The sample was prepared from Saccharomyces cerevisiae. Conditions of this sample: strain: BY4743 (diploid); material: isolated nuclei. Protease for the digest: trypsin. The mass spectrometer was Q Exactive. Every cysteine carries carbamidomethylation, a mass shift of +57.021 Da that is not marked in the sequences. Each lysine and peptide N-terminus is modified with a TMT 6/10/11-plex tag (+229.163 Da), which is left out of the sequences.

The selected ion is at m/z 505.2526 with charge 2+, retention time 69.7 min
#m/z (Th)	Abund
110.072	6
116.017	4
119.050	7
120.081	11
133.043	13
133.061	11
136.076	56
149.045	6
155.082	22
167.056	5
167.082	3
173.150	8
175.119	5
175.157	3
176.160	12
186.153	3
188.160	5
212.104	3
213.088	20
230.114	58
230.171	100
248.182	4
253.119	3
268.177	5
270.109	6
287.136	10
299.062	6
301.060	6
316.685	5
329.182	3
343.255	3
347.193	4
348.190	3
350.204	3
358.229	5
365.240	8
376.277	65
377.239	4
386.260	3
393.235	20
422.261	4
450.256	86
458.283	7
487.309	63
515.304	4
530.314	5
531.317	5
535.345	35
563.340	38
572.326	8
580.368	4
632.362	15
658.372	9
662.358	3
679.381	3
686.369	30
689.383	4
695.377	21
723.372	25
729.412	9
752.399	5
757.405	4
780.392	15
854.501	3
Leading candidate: YGICGPN, 0.50; or YGLCGPN, 0.50
The sequence fits with Ile and with Leu.
Measured neutral mass: 1008.491 Da
Fragment matches for the first candidate:
mz,ion
133.04,immonium C(cam)
133.06,y1
136.08,immonium Y
155.08,int. GP
212.10,y2-H2O
213.09,y2-NH3
230.11,y2
230.17,intact tag
270.11,y3-NH3
287.14,y3
365.24,a1
393.24,b1
422.26,a2
450.26,b2
535.35,a3
563.34,b3
695.38,a4
723.37,b4
752.40,a5
780.39,b5